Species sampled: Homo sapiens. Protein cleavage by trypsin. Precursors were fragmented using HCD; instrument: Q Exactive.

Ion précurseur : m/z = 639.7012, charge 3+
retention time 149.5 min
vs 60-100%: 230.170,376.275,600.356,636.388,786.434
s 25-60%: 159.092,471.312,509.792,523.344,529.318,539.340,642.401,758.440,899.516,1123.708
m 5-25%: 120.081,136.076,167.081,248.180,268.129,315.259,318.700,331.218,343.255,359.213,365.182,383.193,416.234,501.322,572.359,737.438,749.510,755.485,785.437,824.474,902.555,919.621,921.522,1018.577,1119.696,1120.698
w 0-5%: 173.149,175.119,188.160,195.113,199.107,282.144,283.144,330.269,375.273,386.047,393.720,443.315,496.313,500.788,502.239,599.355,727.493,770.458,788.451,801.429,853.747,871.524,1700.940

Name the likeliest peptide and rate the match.
[TMT6plex]-IQEWIPPSTPYK[TMT6plex] (confidence 99%)

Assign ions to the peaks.
136.076 -> imm Y, 159.092 -> imm W, 195.113 -> internal-PP, 199.107 -> internal-TP, 230.170 -> whole tag, 282.144 -> internal-PPS, 315.259 -> a1, 318.700 -> y3 2+, 343.255 -> b1, 376.275 -> y1, 383.193 -> internal-PPST, 443.315 -> a2, 471.312 -> b2, 500.788 -> y7-H2O 2+, 509.792 -> y7 2+, 539.340 -> y2, 572.359 -> a3, 600.356 -> b3, 636.388 -> y3, 737.438 -> y4, 758.440 -> a4, 786.434 -> b4, 824.474 -> y5, 871.524 -> a5, 899.516 -> b5, 921.522 -> y6, 1018.577 -> y7

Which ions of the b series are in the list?
b1, b2, b3, b4 and b5.

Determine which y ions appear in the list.
y1, y2, y3, y4, y5, y6 and y7.